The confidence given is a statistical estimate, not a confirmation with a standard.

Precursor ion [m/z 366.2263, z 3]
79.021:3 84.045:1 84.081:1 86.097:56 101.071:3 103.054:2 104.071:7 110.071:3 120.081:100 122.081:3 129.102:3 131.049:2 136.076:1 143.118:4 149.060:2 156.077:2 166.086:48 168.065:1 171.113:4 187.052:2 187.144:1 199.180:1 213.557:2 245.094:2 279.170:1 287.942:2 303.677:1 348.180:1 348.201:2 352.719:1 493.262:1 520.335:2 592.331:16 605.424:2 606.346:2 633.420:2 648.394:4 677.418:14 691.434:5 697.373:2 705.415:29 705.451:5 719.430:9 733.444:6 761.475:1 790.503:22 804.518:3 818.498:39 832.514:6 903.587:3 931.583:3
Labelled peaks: 166.086 = y1, 279.170 = y2, 171.113 = b2, 592.331 = b5, 705.415 = b6, 818.498 = b7, 931.583 = b8, 143.118 = a2, 677.418 = a6, 790.503 = a7, 903.587 = a8, 493.262 = int AQHR, 520.335 = int HRIL, 84.045 = imm(Q-NH3), 86.097 = imm(L/I), 101.071 = imm(Q), 110.071 = imm(H), 120.081 = imm(F)
Best hit: VAQHRILIF
Reliability: firm
PTMs: none
Molecular formula: C52H85N15O11
Calculated mass: 1095.6553 Da
Matched intensity: 80%
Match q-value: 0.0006
Taxon: Homo sapiens
Precursor neutral mass: 1095.657 Da

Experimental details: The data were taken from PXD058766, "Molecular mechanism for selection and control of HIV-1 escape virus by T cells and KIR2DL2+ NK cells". Species in the dataset: Homo sapiens and Human immunodeficiency virus 1. Experimental condition: strain: CD4.221-C*12:02; material: B lymphoblastoid cells; treatment: HIV-1 NL4-3 PolV472A infection; genotype: virus Pol V472A mutant; time: 3 days post infection; extract: HLA class I peptides (W6/32 immunoprecipitation); fraction: odd fraction pool. The peptides were not produced by a protease digestion step. The instrument in this experiment was Q Exactive HF.